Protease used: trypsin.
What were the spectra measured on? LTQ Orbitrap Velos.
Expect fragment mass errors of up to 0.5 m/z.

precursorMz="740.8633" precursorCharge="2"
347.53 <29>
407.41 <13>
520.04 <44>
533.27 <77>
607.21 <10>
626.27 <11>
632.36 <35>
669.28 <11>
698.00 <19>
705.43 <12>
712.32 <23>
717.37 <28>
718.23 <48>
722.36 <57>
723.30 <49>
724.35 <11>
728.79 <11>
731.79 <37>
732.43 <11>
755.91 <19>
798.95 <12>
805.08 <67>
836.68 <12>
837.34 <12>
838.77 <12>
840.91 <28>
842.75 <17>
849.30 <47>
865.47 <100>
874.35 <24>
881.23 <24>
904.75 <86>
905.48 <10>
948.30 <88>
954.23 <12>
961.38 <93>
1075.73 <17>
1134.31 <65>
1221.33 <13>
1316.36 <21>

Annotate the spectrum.
y8 (961.38) | b8 (948.30) | y4 (533.27) | b9 (1134.31) | b6-H2O (718.23) | b7 (849.30) | b4 (520.04) | precursor-H2O^2 (731.79) | y5 (632.36) | y7 (874.35) | b11-H2O (1316.36) | b10 (1221.33) | y11^2 (669.28) | b5 (607.21)

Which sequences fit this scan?
(+42.01)-TC(+45.99)NLSEIVWSIK, confident

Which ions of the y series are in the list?
y4, y5, y7, y8 and y11.

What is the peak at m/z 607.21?
The m/z 607.21 peak is b5, meaning the first 5 residues (TCNLS), charge 1+.

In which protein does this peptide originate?
Myotrophin (BEMITA_LOCUS2725, A0A9P0A329), residues 2 to 13.

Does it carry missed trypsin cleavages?
None were missed.